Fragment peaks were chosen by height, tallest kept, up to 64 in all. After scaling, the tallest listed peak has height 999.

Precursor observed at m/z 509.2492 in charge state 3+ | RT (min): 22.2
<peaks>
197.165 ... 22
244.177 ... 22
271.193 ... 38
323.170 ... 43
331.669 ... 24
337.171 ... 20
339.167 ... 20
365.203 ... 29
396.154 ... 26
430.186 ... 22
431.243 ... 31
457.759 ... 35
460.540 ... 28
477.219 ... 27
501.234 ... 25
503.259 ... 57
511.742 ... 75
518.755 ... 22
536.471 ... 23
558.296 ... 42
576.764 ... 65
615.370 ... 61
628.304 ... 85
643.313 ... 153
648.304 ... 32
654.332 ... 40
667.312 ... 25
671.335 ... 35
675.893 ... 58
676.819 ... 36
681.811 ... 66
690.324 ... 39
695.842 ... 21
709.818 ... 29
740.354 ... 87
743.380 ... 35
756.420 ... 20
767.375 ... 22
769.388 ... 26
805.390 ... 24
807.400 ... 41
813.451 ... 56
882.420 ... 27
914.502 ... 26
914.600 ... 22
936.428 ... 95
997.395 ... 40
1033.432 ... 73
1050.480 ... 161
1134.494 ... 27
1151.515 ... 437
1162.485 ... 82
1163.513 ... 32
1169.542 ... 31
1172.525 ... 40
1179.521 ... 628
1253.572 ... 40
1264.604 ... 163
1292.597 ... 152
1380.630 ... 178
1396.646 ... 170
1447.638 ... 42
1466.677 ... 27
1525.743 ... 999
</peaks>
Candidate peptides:
1. RRW[Oxidation]EYENELSK	uncertain, 45%
Matched peaks: 676.819 (y(10)-NH3^2), 681.811 (b(10)-NH3^2), 690.324 (b(10)^2), 807.400 (b(5)), 882.420 (y(7)), 936.428 (b(6)), 1033.432 (b(7)-NH3), 1050.480 (b(7)), 1162.485 (b(8)-NH3), 1179.521 (b(8)), 1264.604 (a(9)), 1292.597 (b(9)), 1525.743 (precursor)

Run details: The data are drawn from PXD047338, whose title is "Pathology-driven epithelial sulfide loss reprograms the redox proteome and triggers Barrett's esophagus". Derived from Homo sapiens. Recorded for this sample: material: esophageal biopsy. The protein sample was treated with trypsin for digestion. The instrument used was timsTOF Pro 2.